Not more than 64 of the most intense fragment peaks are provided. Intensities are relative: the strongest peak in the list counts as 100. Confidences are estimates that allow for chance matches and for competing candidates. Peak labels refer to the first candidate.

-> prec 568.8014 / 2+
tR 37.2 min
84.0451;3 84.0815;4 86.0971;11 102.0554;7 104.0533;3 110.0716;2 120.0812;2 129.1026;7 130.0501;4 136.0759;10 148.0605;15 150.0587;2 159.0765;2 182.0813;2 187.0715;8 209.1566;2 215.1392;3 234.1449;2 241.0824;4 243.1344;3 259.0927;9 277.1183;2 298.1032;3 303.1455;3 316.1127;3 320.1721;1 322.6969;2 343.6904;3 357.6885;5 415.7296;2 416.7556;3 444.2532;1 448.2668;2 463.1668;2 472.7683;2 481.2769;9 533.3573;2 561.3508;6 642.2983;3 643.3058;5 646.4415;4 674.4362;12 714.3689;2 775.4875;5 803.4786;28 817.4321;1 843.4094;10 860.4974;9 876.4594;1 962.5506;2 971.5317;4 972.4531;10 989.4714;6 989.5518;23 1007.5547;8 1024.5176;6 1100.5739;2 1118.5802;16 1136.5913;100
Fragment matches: 148.0605 is y1; 463.1668 is y4; 817.4321 is y7; 320.1721 is b2; 448.2668 is b3; 561.3508 is b4; 674.4362 is b5; 803.4786 is b6; 860.4974 is b7; 989.5518 is b8; 130.0501 is y1-H2O; 259.0927 is y2-H2O; 316.1127 is y3-H2O; 303.1455 is b2-NH3; 971.5317 is b8-H2O; 533.3573 is a4; 646.4415 is a5; 775.4875 is a6; 1136.5913 is prec; 84.0451 is imm E-H2O; 84.0815 is imm K-NH3; 86.0971 is imm L/I; 102.0554 is imm E; 136.0759 is imm Y
Candidates:
1) YRKLLEGEE [firm]
Mods: none; Monoisotopic mass: 1135.5873 Da; Cleavages seen: 7 of 8; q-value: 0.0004; Measured neutral mass: 1135.588 Da; Order not fixed by the main ion series: Y1-R2

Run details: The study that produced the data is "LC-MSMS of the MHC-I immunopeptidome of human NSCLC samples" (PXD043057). The sample derives from Homo sapiens. Recorded for this sample: material: lung tumor tissue; clinical group: non-small cell lung carcinoma; extract: MHC class I immunoprecipitation (W6/32), eluted peptides. No digest: the peptides were measured without adding a protease. The peptides were measured on orbitrap.